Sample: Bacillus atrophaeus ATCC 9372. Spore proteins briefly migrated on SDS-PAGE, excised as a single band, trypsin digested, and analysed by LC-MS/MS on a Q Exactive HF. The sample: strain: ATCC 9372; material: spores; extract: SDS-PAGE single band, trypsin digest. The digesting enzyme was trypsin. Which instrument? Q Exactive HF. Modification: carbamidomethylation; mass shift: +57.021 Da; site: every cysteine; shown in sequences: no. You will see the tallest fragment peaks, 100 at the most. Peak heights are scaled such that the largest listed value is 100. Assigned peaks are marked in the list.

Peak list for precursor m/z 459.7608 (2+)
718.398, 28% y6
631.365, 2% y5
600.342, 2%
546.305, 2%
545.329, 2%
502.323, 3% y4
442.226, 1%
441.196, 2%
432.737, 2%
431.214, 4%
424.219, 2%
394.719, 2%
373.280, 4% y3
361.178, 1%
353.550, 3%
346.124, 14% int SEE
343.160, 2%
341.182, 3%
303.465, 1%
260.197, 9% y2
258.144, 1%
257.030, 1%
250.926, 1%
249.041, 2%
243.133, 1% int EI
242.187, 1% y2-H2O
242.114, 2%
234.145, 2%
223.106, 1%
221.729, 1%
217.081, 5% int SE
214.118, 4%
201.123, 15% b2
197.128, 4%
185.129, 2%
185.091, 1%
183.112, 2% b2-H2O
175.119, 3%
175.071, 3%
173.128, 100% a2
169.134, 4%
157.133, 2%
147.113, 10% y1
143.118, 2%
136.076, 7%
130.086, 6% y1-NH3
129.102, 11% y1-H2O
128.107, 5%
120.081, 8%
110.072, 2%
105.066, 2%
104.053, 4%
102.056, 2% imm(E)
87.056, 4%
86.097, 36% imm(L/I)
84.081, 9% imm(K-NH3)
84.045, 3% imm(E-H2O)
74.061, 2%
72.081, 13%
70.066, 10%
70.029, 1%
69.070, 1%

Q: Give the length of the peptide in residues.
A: 8 residues.

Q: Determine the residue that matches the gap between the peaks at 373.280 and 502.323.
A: Observed 129.043, residue mass 129.043, matched to glutamate (E).

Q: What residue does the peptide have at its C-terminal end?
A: It is lysine (K).

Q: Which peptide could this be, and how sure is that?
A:
  SISEEIIK 99%